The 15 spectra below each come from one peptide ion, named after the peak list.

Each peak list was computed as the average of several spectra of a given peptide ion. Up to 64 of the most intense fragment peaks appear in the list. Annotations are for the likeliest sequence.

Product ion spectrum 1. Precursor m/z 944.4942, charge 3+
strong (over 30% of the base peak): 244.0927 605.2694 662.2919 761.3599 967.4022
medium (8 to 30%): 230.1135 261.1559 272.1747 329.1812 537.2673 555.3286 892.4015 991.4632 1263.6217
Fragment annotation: 230.1135: b2+ | 244.0927: int(ADG) | 261.1559: int(FI) | 329.1812: b3+ | 555.3286: b10++ | 605.2694: y6+ | 662.2919: y7+ | 761.3599: y8+ | 892.4015: y9+ | 991.4632: y10+
Matches:
1. TQVIKPLTLDVADGEFIVMVGPSGC[Carbamidomethyl]GK 0.90
Mods: carbamidomethylation on C25 | Species: Escherichia coli

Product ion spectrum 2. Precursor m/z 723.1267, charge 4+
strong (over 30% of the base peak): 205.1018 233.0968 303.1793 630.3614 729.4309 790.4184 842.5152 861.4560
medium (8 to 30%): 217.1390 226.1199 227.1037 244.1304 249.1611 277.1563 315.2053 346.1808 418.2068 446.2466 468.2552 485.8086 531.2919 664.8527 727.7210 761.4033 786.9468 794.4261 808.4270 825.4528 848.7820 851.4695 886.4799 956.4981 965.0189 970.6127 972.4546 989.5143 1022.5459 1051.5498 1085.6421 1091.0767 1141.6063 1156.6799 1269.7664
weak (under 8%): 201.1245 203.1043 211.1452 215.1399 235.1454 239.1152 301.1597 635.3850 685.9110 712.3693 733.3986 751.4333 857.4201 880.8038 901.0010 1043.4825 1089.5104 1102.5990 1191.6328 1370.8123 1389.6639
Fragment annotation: 201.1245: int(VT) | 205.1018: a2+ | 215.1399: int(TL) | 233.0968: b2+ | 239.1152: int(TH) | 244.1304: int(DK) | 249.1611: int(IY-CO) | 277.1563: int(IY) | 303.1793: y3+ | 346.1808: b3+ | 418.2068: y4+ | 485.8086: y9++ | 531.2919: y5+ | 630.3614: y6+ | 635.3850: y12++ | 685.9110: y13++ | 727.7210: y20+++ | 729.4309: y7+ | 751.4333: y14++ | 761.4033: y21+++ | 786.9468: y15++ | 794.4261: y22+++ | 842.5152: y8+ | 848.7820: y23+++ | 851.4695: y16++ | 886.4799: y24+++ | 901.0010: y17++ | 970.6127: y9+ | 1022.5459: y19++ | 1085.6421: y10+ | 1089.5104: b9+ | 1091.0767: y20++ | 1141.6063: y21++ | 1156.6799: y11+ | 1269.7664: y12+ | 1370.8123: y13+
Matches:
1. TMIYVTHDQVEAMTLADKIVVLDAGR 0.99
Mods: none | Species: Escherichia coli

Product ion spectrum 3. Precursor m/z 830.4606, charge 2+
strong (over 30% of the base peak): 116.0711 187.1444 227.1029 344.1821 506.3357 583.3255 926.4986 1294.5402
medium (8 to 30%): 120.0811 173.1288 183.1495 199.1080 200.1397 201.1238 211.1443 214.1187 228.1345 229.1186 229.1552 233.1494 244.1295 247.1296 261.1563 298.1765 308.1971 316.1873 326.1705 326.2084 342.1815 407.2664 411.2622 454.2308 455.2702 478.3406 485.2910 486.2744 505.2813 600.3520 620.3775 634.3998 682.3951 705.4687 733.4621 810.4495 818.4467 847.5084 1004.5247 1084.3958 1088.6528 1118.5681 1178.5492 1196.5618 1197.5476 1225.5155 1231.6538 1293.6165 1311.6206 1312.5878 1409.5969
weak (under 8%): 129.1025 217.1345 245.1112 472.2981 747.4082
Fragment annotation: 129.1025: y1-H2O+ | 187.1444: a2+ | 244.1295: y2-NH3+ | 261.1563: y2+ | 298.1765: b3-H2O+ | 316.1873: b3+ | 411.2622: b4-H2O+ | 505.2813: y4+ | 747.4082: y6+ | 818.4467: y7+ | 1004.5247: y8+ | 1118.5681: y9+ | 1231.6538: y10+
Matches:
1. TLTIINWALEMINK 0.90
Mods: none | Species: Escherichia coli

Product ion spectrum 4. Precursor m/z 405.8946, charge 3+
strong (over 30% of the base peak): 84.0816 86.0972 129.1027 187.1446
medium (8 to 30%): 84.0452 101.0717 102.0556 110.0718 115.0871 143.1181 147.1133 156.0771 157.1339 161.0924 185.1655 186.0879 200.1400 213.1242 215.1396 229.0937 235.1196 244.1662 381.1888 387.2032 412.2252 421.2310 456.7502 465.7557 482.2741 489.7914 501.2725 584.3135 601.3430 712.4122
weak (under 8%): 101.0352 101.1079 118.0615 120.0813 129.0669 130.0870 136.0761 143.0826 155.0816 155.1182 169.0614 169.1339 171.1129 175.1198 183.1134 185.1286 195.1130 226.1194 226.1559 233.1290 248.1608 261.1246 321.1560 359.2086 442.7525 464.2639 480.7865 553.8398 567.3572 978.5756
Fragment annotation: 84.0452: immonium E-H2O | 84.0816: immonium K-NH3 | 86.0972: immonium L/I | 101.1079: immonium K | 102.0556: immonium E | 143.0826: y2-H2O+ | 161.0924: y2+ | 187.1446: a2+ | 215.1396: b2+ | 421.2310: y8-H2O++ | 456.7502: y9-H2O++ | 465.7557: y9++ | 501.2725: y10++
Matches:
1. TLAAVRDAKEAA 0.90
Mods: none | Species: Escherichia coli

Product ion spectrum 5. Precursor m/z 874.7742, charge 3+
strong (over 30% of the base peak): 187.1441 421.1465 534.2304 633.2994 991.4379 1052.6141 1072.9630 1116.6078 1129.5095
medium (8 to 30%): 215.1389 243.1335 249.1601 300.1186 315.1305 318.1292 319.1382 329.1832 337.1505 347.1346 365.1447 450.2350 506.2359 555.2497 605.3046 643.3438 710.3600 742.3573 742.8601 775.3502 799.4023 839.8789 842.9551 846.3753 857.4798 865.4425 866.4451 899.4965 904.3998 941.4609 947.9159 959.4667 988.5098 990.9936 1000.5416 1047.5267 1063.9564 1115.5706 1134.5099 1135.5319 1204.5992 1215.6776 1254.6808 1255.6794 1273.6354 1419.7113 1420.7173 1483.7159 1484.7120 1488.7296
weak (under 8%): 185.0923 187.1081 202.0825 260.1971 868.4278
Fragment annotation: 187.1441: a2+ | 215.1389: b2+ | 300.1186: int(TDT-H2O) | 315.1305: int(NAE) | 318.1292: int(TDT) | 329.1832: b3+ | 899.4965: y7+ | 941.4609: y16++ | 990.9936: y17++ | 1000.5416: y8+ | 1047.5267: y18++ | 1115.5706: y9+ | 1204.5992: y21++ | 1273.6354: y11+ | 1488.7296: y13+
Matches:
1. TLNAEIVFVM[Oxidation]SQGTDTPEQLKER 0.90
Mods: oxidation on M10 | Species: Escherichia coli

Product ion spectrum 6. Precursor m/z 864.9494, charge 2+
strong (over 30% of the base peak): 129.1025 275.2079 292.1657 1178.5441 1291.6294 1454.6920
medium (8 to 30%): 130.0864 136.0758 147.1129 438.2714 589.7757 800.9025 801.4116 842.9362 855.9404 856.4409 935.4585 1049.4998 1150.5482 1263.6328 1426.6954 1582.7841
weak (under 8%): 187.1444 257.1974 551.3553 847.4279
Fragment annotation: 129.1025: y1-H2O+ | 130.0864: y1-NH3+ | 136.0758: immonium Y | 147.1129: y1+ | 187.1444: a2+ | 257.1974: y2-H2O+ | 275.2079: y2+ | 292.1657: int(YK) | 438.2714: y3+ | 551.3553: y4+ | 589.7757: b10++ | 855.9404: precursor-H2O++ | 856.4409: precursor-NH3++ | 935.4585: b8+ | 1049.4998: b9+ | 1150.5482: a10+ | 1178.5441: b10+ | 1263.6328: a11+ | 1291.6294: b11+ | 1426.6954: a12+ | 1454.6920: b12+ | 1582.7841: b13+
Matches:
1. TLRENGTYNEIYKK 0.90
Mods: none | Species: Escherichia coli

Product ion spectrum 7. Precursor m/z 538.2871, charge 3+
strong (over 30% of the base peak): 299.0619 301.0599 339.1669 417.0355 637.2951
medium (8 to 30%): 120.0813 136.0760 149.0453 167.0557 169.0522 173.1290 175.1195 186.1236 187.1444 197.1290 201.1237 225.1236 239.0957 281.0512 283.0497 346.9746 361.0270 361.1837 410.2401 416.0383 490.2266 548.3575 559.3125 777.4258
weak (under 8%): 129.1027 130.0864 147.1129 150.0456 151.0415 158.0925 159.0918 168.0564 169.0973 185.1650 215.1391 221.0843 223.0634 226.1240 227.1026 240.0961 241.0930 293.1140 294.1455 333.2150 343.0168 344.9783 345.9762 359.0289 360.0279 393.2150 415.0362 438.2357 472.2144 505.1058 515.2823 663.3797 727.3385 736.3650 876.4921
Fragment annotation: 129.1027: y1-H2O+ | 130.0864: y1-NH3+ | 136.0760: immonium Y | 147.1129: y1+ | 187.1444: a2+ | 197.1290: b2-H2O+ | 215.1391: b2+ | 333.2150: y3+ | 559.3125: y5+
Matches:
1. TLYEVLYATPEVSK 0.90
Mods: none | Species: Escherichia coli

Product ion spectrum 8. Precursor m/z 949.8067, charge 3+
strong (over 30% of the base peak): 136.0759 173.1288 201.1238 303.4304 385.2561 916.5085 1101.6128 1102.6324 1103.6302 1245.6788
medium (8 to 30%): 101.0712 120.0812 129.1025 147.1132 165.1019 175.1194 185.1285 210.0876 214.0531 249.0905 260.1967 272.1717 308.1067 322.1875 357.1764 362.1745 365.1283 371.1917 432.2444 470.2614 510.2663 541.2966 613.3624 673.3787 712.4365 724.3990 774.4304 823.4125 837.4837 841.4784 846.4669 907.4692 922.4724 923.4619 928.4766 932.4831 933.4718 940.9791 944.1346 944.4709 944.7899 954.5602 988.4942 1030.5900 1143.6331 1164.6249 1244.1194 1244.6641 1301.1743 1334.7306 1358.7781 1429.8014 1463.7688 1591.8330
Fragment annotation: 120.0812: immonium F | 175.1194: y1+ | 249.0905: b2+ | 272.1717: y2+ | 362.1745: b3+ | 385.2561: y3+ | 613.3624: y5+ | 712.4365: y6+ | 823.4125: y13++ | 841.4784: y7+ | 928.4766: precursor-CH4SO+++ | 944.1346: precursor-NH3+++ | 944.4709: precursor-NH3+++ isotope | 944.7899: precursor-NH3+++ 2nd isotope | 954.5602: y8+
Matches:
1. TM[Oxidation]LFNIHTLDWDDKM[Oxidation]LEVLDIPR 0.99
Mods: oxidation on M2 and oxidation on M15 | Species: Escherichia coli

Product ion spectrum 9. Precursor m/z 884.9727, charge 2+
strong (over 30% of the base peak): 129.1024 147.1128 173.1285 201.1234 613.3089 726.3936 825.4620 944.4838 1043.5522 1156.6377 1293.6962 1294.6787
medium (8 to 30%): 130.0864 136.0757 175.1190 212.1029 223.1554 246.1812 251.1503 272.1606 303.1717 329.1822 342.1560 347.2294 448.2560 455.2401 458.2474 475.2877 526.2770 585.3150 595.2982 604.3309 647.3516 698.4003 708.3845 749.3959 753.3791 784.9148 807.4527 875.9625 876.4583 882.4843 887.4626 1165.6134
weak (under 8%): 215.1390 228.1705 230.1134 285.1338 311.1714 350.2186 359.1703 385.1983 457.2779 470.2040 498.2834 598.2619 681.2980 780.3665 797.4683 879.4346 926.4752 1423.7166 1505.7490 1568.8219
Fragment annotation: 129.1024: y1-H2O+ | 130.0864: y1-NH3+ | 147.1128: y1+ | 173.1285: a2+ | 201.1234: b2+ | 212.1029: int(QT-H2O) | 223.1554: int(HL-CO) | 228.1705: y2-H2O+ | 230.1134: int(QT) | 246.1812: y2+ | 251.1503: int(HL) | 272.1606: b3+ | 285.1338: int(FH) | 311.1714: b4-H2O+ | 329.1822: b4+ | 342.1560: int(GFH) | 347.2294: y3+ | 350.2186: int(HLV) | 455.2401: int(GFHL) | 457.2779: y4-H2O+ | 470.2040: int(GPWE) | 475.2877: y4+ | 585.3150: a6+ | 595.2982: b6-H2O+ | 604.3309: y5+ | 613.3089: b6+ | 647.3516: y11++ | 698.4003: a7+ | 708.3845: b7-H2O+ | 726.3936: b7+ | 749.3959: y13++ | 753.3791: b14-H2O++ | 784.9148: y14++ | 797.4683: a8+ | 807.4527: b8-H2O+ | 825.4620: b8+ | 875.9625: precursor-H2O++ | 876.4583: precursor-NH3++ | 882.4843: b9+ | 887.4626: y7+ | 926.4752: y8-H2O+ | 944.4838: y8+ | 1043.5522: y9+ | 1156.6377: y10+ | 1165.6134: b11+ | 1293.6962: y11+ | 1294.6787: y11+ isotope | 1505.7490: b14-H2O+ | 1568.8219: y14+
Matches:
1. TVAGFHLVGPWEQTVK 0.99
Mods: none | Species: Escherichia coli

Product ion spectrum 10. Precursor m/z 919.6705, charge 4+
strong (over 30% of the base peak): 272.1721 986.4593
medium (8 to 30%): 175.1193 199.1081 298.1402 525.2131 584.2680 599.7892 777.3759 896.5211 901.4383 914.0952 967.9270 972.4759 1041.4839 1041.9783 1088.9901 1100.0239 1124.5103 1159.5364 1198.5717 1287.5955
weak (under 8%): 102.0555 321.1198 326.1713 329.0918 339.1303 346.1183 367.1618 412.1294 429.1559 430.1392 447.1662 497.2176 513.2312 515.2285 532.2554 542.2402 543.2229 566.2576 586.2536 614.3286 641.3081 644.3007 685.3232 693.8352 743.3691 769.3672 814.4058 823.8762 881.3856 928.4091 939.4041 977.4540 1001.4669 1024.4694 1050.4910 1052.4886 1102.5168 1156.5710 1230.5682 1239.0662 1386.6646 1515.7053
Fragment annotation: 102.0555: immonium E | 175.1193: y1+ | 199.1081: b2+ | 272.1721: y2+ | 298.1402: int(APE) | 326.1713: int(VEP) | 367.1618: b4-H2O+ | 513.2312: b5+ | 566.2576: b6-H2O+ | 584.2680: b6+ | 614.3286: y5+ | 743.3691: y6+ | 814.4058: y7+ | 901.4383: y8+ | 939.4041: b9+ | 972.4759: y9+ | 1052.4886: b10+
Matches:
1. TPEGQAPEEIIM[Oxidation]DQHEEIEAVEPDASAEQVDPR 0.85
Mods: oxidation on M12

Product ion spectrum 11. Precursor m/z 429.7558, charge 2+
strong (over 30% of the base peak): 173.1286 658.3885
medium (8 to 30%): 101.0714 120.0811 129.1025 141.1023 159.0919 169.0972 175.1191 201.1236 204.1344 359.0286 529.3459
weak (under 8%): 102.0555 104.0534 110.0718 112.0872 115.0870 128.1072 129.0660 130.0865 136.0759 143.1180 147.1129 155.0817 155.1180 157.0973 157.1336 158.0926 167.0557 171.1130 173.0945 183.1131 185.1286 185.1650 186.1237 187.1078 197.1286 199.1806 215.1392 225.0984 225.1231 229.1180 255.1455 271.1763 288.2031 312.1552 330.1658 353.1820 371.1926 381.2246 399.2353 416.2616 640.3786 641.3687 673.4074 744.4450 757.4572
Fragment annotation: 101.0714: immonium Q | 102.0555: immonium E | 112.0872: immonium R-NH3 | 158.0926: y1-NH3+ | 173.1286: a2+ | 175.1191: y1+ | 183.1131: b2-H2O+ | 201.1236: b2+ | 229.1180: int(VE) | 271.1763: y2-NH3+ | 288.2031: y2+ | 312.1552: b3-H2O+ | 330.1658: b3+ | 353.1820: int(EIQ-H2O) | 371.1926: int(EIQ) | 399.2353: y3-NH3+ | 416.2616: y3+ | 529.3459: y4+ | 640.3786: y5-H2O+ | 658.3885: y5+ | 757.4572: y6+
Matches:
1. TVEIQIR 0.99
Mods: none | Species: Escherichia coli

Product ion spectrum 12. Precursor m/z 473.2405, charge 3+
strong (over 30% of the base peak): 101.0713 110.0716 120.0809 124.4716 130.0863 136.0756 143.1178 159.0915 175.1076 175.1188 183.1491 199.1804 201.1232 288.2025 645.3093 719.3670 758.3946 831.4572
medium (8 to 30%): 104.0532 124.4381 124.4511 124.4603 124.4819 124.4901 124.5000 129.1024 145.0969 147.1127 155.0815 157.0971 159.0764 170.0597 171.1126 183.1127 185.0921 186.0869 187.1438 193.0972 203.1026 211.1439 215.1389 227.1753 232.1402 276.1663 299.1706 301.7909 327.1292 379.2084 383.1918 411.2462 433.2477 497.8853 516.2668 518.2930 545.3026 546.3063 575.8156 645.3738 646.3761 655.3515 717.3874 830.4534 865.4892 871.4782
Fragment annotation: 110.0716: immonium H | 120.0809: immonium F | 175.1076: a2+ | 175.1188: y1+ | 185.0921: b2-H2O+ | 203.1026: b2+ | 232.1402: y2+ | 379.2084: y3+ | 516.2668: y4+ | 645.3093: y5+ | 758.3946: y6+ | 871.4782: y7+
Matches:
1. TTADGTLIEHFGR 0.99
Mods: none | Species: Escherichia coli

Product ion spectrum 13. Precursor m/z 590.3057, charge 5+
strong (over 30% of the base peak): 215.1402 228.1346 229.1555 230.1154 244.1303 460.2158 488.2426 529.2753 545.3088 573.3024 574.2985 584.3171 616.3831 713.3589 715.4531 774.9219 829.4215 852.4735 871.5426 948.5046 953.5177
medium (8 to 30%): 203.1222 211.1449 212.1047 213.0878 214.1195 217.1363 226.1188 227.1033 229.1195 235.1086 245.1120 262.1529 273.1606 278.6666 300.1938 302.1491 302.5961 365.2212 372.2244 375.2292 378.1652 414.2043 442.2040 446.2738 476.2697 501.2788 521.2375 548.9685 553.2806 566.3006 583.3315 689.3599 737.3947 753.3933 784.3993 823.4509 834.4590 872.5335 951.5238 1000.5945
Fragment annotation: 212.1047: int(PGG) | 228.1346: int(GGL) | 262.1529: y2+ | 442.2040: b4-H2O+ | 446.2738: y4+ | 460.2158: b4+ | 545.3088: a5+ | 573.3024: b5+ | 574.2985: b5+ isotope | 616.3831: y6+ | 715.4531: y7+ | 774.9219: y14++ | 784.3993: b8+ | 871.5426: y9+ | 872.5335: y9+ isotope
Matches:
1. SRDTLPGGLAMYHPEWHQGVVGILASR 0.90
Mods: none | Species: Escherichia coli

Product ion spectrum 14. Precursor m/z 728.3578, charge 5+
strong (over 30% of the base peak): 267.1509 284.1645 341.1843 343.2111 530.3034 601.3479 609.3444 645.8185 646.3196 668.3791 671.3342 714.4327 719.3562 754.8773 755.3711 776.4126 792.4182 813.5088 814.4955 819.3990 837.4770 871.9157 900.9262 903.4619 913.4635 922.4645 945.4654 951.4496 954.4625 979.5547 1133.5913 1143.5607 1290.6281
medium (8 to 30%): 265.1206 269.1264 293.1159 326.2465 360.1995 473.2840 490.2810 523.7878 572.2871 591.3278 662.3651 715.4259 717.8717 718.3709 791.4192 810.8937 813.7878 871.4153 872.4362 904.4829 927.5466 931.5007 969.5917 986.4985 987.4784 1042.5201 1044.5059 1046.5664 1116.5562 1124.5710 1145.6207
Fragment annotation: 284.1645: b3-H2O+ | 343.2111: y3+ | 490.2810: y4+ | 530.3034: b5-H2O+ | 572.2871: y10++ | 591.3278: y5+ | 645.8185: y11++ | 646.3196: y11++ isotope | 662.3651: y6+ | 717.8717: b13-H2O++ | 718.3709: b13-NH3++ | 719.3562: y12++ | 754.8773: y13++ | 755.3711: y13++ isotope | 776.4126: y7+ | 819.3990: y14++ | 900.9262: y15++ | 913.4635: y8+ | 951.4496: y16++ | 1042.5201: y9+ | 1116.5562: b10-NH3+ | 1133.5913: b10+ | 1143.5607: y10+ | 1290.6281: y11+
Matches:
1. TTVFVKDLNDFATVNATYEAFFTEHNATFPAR 0.99
Mods: none | Species: Escherichia coli

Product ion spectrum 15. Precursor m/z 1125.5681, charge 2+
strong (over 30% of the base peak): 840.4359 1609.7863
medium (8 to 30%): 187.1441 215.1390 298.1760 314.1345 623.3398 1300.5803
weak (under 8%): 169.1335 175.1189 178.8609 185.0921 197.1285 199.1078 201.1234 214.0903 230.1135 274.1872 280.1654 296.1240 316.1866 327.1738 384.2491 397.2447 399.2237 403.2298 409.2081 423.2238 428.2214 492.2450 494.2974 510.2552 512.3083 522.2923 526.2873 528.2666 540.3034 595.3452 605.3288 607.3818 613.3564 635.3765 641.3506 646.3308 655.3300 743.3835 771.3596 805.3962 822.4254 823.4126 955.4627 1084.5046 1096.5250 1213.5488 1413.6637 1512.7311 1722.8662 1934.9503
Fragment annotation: 175.1189: y1+ | 187.1441: a2+ | 197.1285: b2-H2O+ | 199.1078: int(TP) | 201.1234: int(LS) | 215.1390: b2+ | 274.1872: y2+ | 296.1240: int(TPD-H2O) | 298.1760: b3-H2O+ | 314.1345: int(TPD) | 316.1866: b3+ | 397.2447: int(PVLS) | 403.2298: y3+ | 423.2238: int(PDIP) | 510.2552: b5-H2O+ | 522.2923: int(PDIPV) | 526.2873: int(PVLSE) | 528.2666: b5+ | 613.3564: a6+ | 623.3398: b6-H2O+ | 635.3765: int(PDIPVL) | 641.3506: b6+ | 646.3308: y5+ | 655.3300: int(PVLSEE) | 743.3835: y6+ | 805.3962: y14++ | 822.4254: y7-H2O+ | 823.4126: y7-NH3+ | 840.4359: y7+ | 955.4627: y8+ | 1084.5046: y9+ | 1213.5488: y10+ | 1300.5803: y11+ | 1413.6637: y12+ | 1512.7311: y13+ | 1609.7863: y14+ | 1722.8662: y15+ | 1934.9503: y17+
Matches:
1. TLTPDIPVLSEEDPPGWEVR 0.99
Mods: none

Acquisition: Sample species: Escherichia coli. MS/MS fragmentation: HCD.